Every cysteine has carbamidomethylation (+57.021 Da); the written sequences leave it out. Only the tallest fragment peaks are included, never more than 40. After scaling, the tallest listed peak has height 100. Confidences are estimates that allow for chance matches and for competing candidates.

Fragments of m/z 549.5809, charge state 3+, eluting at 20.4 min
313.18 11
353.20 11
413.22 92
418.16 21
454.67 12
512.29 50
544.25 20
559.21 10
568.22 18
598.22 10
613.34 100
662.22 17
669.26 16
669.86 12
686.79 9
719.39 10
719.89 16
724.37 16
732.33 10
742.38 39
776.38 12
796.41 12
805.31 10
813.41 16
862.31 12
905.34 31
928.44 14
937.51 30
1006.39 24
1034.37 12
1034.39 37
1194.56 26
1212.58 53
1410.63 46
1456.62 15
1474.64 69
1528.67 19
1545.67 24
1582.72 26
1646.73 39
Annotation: 413.22: y3, 512.29: y4, 559.21: b10-18^2, 568.22: b10^2, 613.34: y5, 724.37: y6-18, 742.38: y6, 813.41: y7, 905.34: b8, 928.44: y8, 1006.39: a9, 1034.39: b9, 1194.56: y10-18, 1212.58: y10, 1410.63: y12-64, 1456.62: y12-18, 1474.64: y12, 1528.67: y13-17, 1545.67: y13, 1646.73: p
Leading candidate: TADM[+15.9949]HFDAETVTHR 99%
Modifications: oxidation on M4
Theoretical neutral mass: 1645.7155 Da
Mass error: +3.3 ppm
Backbone bonds with an ion: 9 of 13
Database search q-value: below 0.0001
Source protein: S-adenosylmethionine-dependent methyltransferase (CCNA_00065, A0A0H3C5V4)
Measured neutral mass: 1645.721 Da
Order not shown by the fragments: D3-M4, H5-F6, T12-R14

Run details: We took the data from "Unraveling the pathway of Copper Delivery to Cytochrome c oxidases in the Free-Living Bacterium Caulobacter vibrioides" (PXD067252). The sample derives from Caulobacter vibrioides NA1000. Sample conditions: strain: NA1000; material: whole cells. Digested with trypsin. Run on timsTOF Pro.